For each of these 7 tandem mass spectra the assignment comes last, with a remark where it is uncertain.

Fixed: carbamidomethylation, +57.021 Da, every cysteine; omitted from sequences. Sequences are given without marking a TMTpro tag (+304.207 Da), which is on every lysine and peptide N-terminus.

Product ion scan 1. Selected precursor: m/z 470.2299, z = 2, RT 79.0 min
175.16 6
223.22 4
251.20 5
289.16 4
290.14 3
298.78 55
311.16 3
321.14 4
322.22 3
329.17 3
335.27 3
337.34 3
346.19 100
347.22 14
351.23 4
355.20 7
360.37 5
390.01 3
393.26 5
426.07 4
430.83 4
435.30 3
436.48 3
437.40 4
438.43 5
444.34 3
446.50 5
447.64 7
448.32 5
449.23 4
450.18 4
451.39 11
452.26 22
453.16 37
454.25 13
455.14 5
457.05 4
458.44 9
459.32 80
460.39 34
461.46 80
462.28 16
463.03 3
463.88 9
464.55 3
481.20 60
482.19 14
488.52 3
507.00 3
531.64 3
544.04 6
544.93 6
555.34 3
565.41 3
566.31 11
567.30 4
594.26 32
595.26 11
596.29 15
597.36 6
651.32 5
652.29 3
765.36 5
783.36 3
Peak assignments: no ion series assigned
Ranking: not identified

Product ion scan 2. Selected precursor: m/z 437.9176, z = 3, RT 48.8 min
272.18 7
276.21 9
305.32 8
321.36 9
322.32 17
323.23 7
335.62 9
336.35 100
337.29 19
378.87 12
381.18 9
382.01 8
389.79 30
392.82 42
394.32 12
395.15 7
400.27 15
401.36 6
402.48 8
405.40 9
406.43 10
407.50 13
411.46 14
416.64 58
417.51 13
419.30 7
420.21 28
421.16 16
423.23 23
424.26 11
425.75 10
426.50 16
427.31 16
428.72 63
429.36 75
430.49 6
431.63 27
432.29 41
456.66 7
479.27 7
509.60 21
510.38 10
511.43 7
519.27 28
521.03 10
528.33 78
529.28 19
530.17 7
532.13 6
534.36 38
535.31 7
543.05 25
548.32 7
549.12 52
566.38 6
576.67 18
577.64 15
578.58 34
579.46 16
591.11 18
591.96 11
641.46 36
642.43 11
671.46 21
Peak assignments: y2 +PR (272.18); y3 +Q (400.27); y4 +Q (528.33); y5 +I (641.46); y5 2+ (321.36); y6 2+ +H (389.79); b1 +T (406.43); b2 +Q (534.36); b3 +H (671.46); b3 2+ (336.35); b4 2+ +I (392.82); b6 2+ +QQ (521.03); precursor-H2O 3+ (432.29); y4 isotope (529.28); b2 isotope (535.31); y5 isotope (642.43)
Ranking: {"TQHIQQPR": "75%"}

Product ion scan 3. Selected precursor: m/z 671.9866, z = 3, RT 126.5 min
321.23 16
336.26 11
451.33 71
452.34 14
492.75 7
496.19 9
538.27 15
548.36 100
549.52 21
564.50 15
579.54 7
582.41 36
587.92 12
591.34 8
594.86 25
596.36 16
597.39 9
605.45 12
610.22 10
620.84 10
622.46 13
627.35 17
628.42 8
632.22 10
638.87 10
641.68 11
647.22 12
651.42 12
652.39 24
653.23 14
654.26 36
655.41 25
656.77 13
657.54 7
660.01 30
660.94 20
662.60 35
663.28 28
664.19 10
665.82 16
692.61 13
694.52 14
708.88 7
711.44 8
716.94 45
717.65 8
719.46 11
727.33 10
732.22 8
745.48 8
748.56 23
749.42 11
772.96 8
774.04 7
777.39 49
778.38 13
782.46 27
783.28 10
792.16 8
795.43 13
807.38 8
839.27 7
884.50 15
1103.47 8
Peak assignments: no ion series assigned
Ranking: unassigned

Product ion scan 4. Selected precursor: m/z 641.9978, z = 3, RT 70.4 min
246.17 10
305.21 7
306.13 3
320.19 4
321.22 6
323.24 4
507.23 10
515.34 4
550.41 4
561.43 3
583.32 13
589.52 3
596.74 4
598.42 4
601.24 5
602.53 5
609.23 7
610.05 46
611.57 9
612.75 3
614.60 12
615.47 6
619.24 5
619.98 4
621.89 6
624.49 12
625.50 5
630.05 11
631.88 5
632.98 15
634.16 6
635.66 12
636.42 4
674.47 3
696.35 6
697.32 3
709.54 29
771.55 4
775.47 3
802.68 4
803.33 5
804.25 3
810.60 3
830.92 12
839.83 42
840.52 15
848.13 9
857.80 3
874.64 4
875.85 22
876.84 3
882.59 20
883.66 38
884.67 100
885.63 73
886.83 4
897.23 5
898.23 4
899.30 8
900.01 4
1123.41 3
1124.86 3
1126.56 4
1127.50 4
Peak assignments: no ion series assigned
Ranking: not identified

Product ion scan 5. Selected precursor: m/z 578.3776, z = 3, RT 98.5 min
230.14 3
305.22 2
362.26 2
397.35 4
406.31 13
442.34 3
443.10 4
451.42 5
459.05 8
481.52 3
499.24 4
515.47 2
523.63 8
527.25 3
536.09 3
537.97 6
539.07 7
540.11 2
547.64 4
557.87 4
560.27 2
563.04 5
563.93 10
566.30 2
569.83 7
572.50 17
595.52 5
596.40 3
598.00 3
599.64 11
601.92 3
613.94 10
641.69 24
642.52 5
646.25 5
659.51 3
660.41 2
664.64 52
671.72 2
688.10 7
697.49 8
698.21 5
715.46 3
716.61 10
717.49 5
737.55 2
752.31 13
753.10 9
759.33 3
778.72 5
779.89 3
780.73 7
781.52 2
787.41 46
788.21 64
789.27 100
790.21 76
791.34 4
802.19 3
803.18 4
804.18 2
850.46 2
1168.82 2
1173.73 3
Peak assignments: y1 +K (451.42); y6 2+ (664.64); b1 +T (406.31); b4 +PSF (737.55); b5 +L (850.46); b6 2+ +K (641.69)
Ranking: {"TPSFLKK": "75%"}

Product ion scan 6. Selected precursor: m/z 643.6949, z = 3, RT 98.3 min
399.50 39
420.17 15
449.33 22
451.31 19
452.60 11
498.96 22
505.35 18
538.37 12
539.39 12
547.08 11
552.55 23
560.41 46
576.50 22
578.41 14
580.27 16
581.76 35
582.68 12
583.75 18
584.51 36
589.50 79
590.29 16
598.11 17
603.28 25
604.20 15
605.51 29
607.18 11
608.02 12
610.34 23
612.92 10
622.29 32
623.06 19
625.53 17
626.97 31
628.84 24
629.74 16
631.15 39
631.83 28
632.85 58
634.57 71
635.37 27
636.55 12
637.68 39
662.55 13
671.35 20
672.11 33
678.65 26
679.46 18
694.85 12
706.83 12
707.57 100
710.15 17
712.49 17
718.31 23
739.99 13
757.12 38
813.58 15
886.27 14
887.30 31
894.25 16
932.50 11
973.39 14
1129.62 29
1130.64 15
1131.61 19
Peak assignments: no ion series assigned
Ranking: no reliable match

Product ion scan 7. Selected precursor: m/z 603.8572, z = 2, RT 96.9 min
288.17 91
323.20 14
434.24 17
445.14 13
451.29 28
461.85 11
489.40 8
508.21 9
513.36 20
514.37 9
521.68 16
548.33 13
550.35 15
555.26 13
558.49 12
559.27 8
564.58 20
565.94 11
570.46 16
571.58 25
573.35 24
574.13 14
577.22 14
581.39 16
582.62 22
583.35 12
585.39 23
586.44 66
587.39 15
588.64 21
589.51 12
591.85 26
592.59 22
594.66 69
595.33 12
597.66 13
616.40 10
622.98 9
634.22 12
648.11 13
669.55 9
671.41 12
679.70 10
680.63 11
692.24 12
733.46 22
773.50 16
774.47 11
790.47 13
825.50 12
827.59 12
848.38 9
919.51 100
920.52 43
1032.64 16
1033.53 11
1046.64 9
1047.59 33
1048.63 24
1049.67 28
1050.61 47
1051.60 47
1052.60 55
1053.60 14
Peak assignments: y2 +IR (288.17); y5 +VGE (573.35); y7 +SI (773.50); b1 +E (434.24); b4 +SIV (733.46); b5 +G (790.47); b6 +E (919.51); b7 +I (1032.64); b3-H2O (616.40); precursor-H2O 2+ (594.66); b6 isotope (920.52); b7 isotope (1033.53)
Ranking: {"ESIVGEIR": "85%"}
PTMs: only the fixed ones
Species: Homo sapiens

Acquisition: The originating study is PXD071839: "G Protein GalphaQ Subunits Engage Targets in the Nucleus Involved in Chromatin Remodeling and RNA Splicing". Sample from Homo sapiens. Biotin labeling (500 µM, 1 h), streptavidin pulldown, on-bead trypsin digestion, TMT10plex labeling, high-pH reversed-phase fractionation into 8 fractions; nano-LC C18 on Orbitrap Fusion with multinotch SPS-MS3; Proteome Discoverer 2.4. Recorded for this sample: strain: HEK293A; material: cells; extract: streptavidin pulldown of biotinylated proteins; multiplexed conditions: Galphaq(Q209L)-TurboID, Galphaq(wild type)-TurboID, TurboID-CaaX control. Peptides were produced with trypsin as the protease. Instrument: Orbitrap Fusion, CID. The fragment scans are low resolution (about ±0.5 m/z).